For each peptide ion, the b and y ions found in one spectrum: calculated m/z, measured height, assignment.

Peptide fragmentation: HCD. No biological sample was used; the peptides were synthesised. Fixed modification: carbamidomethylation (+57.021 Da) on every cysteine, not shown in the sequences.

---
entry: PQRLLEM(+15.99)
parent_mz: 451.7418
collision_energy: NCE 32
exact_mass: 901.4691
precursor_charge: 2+
mass: [166.053, 737.430, 608.388, 805.424, 382.220, 495.304, 369.219, 677.365, 304.698, 226.119, 248.156, 295.096, 403.215, 408.180]
h: [100, 79, 59, 55, 40, 39, 34, 27, 25, 14, 11, 9, 3, 3]
assignment: ["y1", "b6", "b5", "y6", "b3", "b4", "b6++", "y5", "b5++", "b2", "b4++", "y2", "y6++", "y3"]

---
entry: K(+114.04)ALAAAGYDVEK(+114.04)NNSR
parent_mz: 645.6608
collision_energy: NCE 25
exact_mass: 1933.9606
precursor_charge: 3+
mass: [861.417, 811.400, 975.489, 732.375, 490.237, 754.858, 1075.513, 719.339, 697.399, 480.746, 427.266, 960.486, 314.182, 431.212, 498.303, 683.821, 860.462, 488.248, 569.341, 538.260, 262.151, 376.194, 846.919, 1074.558, 366.691, 648.302, 175.119, 619.792, 723.373, 1295.597, 602.304]
h: [100, 78, 69, 66, 57, 52, 45, 43, 42, 39, 37, 36, 35, 32, 30, 30, 24, 23, 23, 20, 18, 18, 16, 16, 15, 14, 13, 9, 9, 9, 8]
assignment: ["y6", "y14++", "b9", "y5", "y4", "y13++", "y8", "y12++", "b7", "y7++", "b3", "y7", "b2", "y6++", "b4", "y11++", "b8", "b9++", "b5", "y8++", "y2", "y3", "y15++", "b10", "y5++", "y10++", "y1", "y9++", "b12++", "y10", "b11++"]

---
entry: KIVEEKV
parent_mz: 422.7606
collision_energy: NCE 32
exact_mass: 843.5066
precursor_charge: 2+
mass: [603.335, 246.181, 375.224, 504.266, 716.419, 118.086, 599.340, 242.186, 341.255, 470.297, 727.435]
h: [100, 90, 55, 55, 50, 35, 30, 20, 15, 15, 15]
assignment: ["y5", "y2", "y3", "y4", "y6", "y1", "b5", "b2", "b3", "b4", "b6"]